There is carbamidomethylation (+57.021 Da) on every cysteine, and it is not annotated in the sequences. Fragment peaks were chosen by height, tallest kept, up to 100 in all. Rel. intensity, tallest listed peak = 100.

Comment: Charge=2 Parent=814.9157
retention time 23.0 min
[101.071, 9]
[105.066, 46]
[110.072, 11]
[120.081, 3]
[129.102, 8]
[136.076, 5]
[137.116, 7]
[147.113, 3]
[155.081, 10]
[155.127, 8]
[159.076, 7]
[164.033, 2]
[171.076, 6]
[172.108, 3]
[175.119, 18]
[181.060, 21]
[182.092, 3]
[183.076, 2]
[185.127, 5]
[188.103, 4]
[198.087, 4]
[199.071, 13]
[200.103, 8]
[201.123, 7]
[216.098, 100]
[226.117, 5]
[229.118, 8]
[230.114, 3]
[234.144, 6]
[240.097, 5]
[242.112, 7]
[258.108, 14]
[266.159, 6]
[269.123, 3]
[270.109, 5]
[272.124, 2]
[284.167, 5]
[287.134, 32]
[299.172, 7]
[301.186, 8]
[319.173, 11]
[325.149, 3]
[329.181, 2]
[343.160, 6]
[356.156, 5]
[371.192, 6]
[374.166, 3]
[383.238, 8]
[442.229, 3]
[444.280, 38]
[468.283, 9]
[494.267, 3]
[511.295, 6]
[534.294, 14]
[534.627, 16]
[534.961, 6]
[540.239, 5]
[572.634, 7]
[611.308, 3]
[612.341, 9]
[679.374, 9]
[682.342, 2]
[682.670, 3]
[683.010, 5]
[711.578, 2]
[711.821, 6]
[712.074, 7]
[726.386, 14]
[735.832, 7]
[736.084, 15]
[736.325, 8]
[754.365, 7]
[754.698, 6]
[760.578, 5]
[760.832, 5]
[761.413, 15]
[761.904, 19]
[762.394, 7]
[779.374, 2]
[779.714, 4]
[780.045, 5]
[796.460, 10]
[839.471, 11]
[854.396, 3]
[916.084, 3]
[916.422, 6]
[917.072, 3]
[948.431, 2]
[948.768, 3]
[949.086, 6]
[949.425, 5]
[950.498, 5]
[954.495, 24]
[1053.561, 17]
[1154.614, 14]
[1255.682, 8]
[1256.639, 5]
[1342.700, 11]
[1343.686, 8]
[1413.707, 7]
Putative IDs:
#1 SQASTTVDINTQVEK(+8), probability 99%
From protein: Mediator of DNA damage checkpoint protein 1 (MDC1, Q14676)
Residues: 513-527
Interpreted peaks: 101.071 = immonium Q; 137.116 = y1-H2O; 155.127 = y1; 188.103 = a2; 198.087 = b2-H2O; 199.071 = b2-NH3; 216.098 = b2; 266.159 = y2-H2O; 269.123 = b3-H2O; 270.109 = b3-NH3; 284.167 = y2; 287.134 = b3; 329.181 = internal INT; 343.160 = internal DIN; 356.156 = b4-H2O; 374.166 = b4; 383.238 = y3; 442.229 = internal VDIN; 494.267 = y4-NH3; 511.295 = y4; 612.341 = y5; 726.386 = y6; 762.394 = y14-H2O++; 839.471 = y7; 954.495 = y8; 1053.561 = y9; 1154.614 = y10; 1342.700 = y12

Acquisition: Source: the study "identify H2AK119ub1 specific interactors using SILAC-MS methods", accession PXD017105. Taxonomy: Homo sapiens. Experimental condition: strain: HEK293T; material: nuclear extract pull-down; extract: mononucleosome pull-down, in-gel digest; bait: H2AK119ub1 mononucleosome and unmodified H2A mononucleosome mixed. Digested with trypsin. The spectra come from Q Exactive, and fragmentation was by HCD.